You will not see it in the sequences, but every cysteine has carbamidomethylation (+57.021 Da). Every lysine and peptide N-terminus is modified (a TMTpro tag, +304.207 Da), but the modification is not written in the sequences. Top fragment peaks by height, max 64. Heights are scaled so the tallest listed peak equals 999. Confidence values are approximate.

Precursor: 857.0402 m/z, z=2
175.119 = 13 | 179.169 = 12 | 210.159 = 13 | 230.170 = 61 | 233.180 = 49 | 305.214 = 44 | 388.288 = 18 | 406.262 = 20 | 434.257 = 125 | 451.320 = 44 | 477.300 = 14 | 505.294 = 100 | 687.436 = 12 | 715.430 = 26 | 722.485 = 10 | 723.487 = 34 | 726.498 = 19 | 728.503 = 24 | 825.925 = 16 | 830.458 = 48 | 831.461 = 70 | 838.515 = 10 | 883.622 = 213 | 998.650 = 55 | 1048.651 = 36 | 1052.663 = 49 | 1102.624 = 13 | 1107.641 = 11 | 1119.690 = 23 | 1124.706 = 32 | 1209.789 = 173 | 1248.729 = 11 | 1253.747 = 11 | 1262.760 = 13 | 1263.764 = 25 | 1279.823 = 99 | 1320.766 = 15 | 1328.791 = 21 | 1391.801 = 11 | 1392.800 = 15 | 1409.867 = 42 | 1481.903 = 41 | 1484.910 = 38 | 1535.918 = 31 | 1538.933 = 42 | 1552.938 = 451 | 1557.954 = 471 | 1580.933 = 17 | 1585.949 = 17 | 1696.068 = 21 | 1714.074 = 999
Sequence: EAPIDKK
Posterior probability: 0.98
Elemental formula: C59[13C]21H136N12[15N]6O21
Calculated monoisotopic mass: 1712.0654 Da
Precursor error: +0.3 ppm
Matched intensity: 22%
Bonds covered: 5 of 6
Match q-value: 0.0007
Measured neutral mass: 1712.066 Da
Marked peaks: 305.214 = tag ion | 406.262 = a1 | 434.257 = b1 | 451.320 = y1 | 477.300 = a2 | 505.294 = b2 | 687.436 = a4 | 715.430 = b4 | 830.458 = b5 | 883.622 = y2 | 998.650 = y3 | 1262.760 = b6 | 1279.823 = y6

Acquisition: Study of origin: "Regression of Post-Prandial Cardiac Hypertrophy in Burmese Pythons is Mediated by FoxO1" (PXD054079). Species: Python bivittatus. Conditions of this sample: material: heart ventricle tissue; mixed: pooled feeding timepoints (TMT multiplex). Protease used: trypsin. Acquisition instrument: Q Exactive HF-X. Multiply charged fragments may be listed at their singly charged m/z, since the data were charge-deconvoluted.